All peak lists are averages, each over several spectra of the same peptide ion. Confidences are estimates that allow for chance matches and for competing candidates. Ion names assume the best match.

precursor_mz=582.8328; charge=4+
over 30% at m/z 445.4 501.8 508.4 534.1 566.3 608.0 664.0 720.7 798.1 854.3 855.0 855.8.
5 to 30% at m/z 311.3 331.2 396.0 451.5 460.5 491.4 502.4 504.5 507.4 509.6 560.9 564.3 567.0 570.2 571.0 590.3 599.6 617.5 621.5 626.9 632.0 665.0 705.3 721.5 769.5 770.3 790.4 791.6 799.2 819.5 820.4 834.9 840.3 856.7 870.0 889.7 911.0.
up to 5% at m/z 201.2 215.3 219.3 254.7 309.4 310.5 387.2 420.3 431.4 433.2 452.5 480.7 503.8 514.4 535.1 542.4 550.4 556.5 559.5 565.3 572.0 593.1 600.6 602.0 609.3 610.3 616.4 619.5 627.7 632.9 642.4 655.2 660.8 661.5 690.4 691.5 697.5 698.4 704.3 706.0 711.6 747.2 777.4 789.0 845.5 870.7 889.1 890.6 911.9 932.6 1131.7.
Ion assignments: 451.5 -> y1; 508.4 -> y2; 621.5 -> y3; 534.1 -> y7²⁺; 599.6 -> y8²⁺; 664.0 -> y9²⁺; 720.7 -> y10²⁺; 834.9 -> y12²⁺; 420.3 -> b1; 661.5 -> b4; 790.4 -> b5; 396.0 -> b5²⁺; 889.7 -> b6; 445.4 -> b6²⁺; 1131.7 -> b8; 566.3 -> b8²⁺; 632.0 -> b9²⁺; 705.3 -> b10²⁺; 798.1 -> b12²⁺; 854.3 -> b13²⁺; 452.5 -> y1 isotope; 509.6 -> y2 isotope; 890.6 -> b6 isotope
Peptide: [iTRAQ8plex]-DAVAEVLEMFQGLLGK[iTRAQ8plex]
Confidence: 99%
Mods: an iTRAQ 8-plex tag on the N-terminus and an iTRAQ 8-plex tag on K16
Explained intensity: 50%
Protein's organism: Arabidopsis thaliana
Residues the ladder does not order: A2-A4, Q11-G12

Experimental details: Sample organism: Arabidopsis thaliana. Fragmented using CID. Fragment masses are of low resolution, good to about 0.5 m/z.